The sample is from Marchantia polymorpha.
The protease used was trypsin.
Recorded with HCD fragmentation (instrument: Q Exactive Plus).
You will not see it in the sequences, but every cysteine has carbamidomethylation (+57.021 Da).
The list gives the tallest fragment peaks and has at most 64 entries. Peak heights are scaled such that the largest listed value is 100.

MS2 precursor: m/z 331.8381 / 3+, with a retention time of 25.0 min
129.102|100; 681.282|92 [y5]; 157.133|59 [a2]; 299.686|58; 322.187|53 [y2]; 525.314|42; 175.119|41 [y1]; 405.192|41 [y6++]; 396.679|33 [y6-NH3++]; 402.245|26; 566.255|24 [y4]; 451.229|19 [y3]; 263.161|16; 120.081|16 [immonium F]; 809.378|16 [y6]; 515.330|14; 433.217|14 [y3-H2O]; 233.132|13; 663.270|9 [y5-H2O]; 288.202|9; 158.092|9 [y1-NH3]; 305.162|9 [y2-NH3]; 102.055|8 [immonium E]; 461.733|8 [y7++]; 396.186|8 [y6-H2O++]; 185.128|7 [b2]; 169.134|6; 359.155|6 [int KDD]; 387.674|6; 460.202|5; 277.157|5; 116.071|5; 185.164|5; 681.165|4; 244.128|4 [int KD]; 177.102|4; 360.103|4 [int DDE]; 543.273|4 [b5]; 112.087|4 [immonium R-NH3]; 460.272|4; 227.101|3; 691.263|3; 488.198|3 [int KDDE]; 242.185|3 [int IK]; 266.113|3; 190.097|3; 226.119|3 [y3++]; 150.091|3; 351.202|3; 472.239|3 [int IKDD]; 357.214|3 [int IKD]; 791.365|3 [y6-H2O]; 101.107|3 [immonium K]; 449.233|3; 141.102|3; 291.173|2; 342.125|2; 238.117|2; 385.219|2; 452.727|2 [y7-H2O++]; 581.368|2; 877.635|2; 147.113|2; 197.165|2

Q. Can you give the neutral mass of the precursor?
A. Mass (neutral) 992.492 Da, computed as (m/z − 1.00728) × 3.

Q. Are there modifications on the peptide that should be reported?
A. The answer is no.

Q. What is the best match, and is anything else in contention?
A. AIKDDEFR [99%]

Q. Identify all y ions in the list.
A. y1, y2, y3, y4, y5, y6 and y7.

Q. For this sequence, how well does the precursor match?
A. Calculation gives m/z 331.8382, hence an error of -0.2 ppm.

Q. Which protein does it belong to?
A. CRAL-TRIO domain-containing protein (AXG93_1838s1060, A0A176WI20), residues 112 to 119 (other genes whose proteins hold it: 1).